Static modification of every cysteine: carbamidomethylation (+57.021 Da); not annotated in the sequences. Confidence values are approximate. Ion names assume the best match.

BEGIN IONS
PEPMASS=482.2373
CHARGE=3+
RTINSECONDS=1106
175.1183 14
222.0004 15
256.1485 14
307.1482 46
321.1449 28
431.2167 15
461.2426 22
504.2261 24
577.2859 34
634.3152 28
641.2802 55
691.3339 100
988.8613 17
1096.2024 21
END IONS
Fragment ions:
175.1183 → y1 +R
634.3152 → y6
691.3339 → y7 +G
504.2261 → b4
641.2802 → b5 +H
321.1449 → b5++
577.2859 → b5-CH4SO
Sequence: M[+15.9949]RAEHIGTGETAR
ID confidence: good
Modifications: oxidation on M1
Elemental formula: C57H97N21O21S
Precursor mass error: +0.8 ppm
Matched intensity: 65%
Backbone bonds with an ion: 5 of 12
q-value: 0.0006
Protein's organism: Entamoeba histolytica
Precursor neutral mass: 1443.690 Da
Order not shown by the fragments: M1-E4, T8-A12

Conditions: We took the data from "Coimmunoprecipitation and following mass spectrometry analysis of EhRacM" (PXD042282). The sample is from Entamoeba histolytica HM-1:IMSS. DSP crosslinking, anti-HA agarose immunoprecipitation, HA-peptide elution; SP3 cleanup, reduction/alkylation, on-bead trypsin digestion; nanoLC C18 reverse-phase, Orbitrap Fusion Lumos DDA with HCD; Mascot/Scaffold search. The sample: strain: HM-1:IMSS; material: trophozoites; genotype: empty vector (pEhEx-HA mock); treatment: DSP crosslinking; medium: BIS medium; extract: anti-HA co-immunoprecipitation eluate. The protease used was trypsin. The instrument was Orbitrap Fusion Lumos.